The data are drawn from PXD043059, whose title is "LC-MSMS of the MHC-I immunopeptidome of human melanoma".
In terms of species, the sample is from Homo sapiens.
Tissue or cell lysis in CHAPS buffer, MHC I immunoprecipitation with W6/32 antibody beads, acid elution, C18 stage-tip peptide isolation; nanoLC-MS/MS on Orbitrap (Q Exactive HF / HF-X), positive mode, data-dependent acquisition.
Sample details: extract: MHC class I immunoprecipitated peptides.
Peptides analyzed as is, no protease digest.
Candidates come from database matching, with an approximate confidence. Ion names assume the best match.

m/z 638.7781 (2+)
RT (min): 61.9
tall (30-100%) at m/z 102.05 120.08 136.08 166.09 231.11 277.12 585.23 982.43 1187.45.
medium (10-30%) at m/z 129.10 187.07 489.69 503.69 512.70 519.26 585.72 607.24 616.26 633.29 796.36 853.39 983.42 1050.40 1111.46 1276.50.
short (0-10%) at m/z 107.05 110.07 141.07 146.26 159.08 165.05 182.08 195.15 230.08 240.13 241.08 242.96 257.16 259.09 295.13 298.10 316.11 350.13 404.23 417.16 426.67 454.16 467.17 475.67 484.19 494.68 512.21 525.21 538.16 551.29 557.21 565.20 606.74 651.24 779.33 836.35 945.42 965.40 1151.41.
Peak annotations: 166.09 is y1+ +F, 295.13 is y2+ +E, 257.16 is b2+ +KQ, 404.23 is b3+ +F, 519.26 is b4+ +D, 633.29 is b5+ +N, 796.36 is b6+ +Y, 853.39 is b7+ +G, 982.43 is b8+ +E, 1111.46 is b9+ +E, 277.12 is y2-H2O+, 240.13 is b2-NH3+, 616.26 is b5-NH3+, 779.33 is b6-NH3+, 836.35 is b7-NH3+, 965.40 is b8-NH3+, 159.08 is int GE-CO, 187.07 is int GE, 230.08 is int DN, 298.10 is int GEE-H2O, 316.11 is int GEE, 350.13 is int YGE, 102.05 is imm(E), 120.08 is imm(F), 136.08 is imm(Y)
Best hit: KQFDNYGEEF (0.99)
Modified residues: none
Monoisotopic mass: 1275.5408 Da
Matched intensity: 58%
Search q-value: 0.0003
Source protein: ATP-dependent RNA helicase DDX1 (DDX1, Q92499)
Protein positions: 177-186
Protein's organism: Homo sapiens
Precursor neutral mass: 1275.542 Da
Residues the ladder does not order: K1-Q2